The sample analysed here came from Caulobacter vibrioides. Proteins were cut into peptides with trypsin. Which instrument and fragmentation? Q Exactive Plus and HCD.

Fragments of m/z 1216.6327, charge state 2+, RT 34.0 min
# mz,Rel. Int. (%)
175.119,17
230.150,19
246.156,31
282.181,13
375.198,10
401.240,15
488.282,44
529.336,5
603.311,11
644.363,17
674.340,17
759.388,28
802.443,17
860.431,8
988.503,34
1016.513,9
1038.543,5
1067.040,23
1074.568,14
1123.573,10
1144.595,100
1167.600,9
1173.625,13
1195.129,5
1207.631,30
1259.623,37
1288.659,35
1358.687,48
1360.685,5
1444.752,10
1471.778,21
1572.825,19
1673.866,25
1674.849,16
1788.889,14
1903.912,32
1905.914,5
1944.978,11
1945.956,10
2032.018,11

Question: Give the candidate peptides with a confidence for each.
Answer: {"VSITKDDTTIVDGVGEKADIEAR": "99%"}

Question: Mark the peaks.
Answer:
175.119 y1
246.156 y2
375.198 y3
488.282 y4
603.311 y5
674.340 y6
802.443 y7
988.503 y9
1144.595 y11
1259.623 y12
1358.687 y13
1471.778 y14
1572.825 y15
1673.866 y16
1788.889 y17
1903.912 y18
2032.018 y19
1016.513 y19++
1067.040 y20++
1123.573 y21++
401.240 b4
529.336 b5
644.363 b6
759.388 b7
860.431 b8
1074.568 b10
1173.625 b11
1288.659 b12
1444.752 b14
1944.978 b19
282.181 b3-H2O
1207.631 precursor-H2O++
230.150 internal TK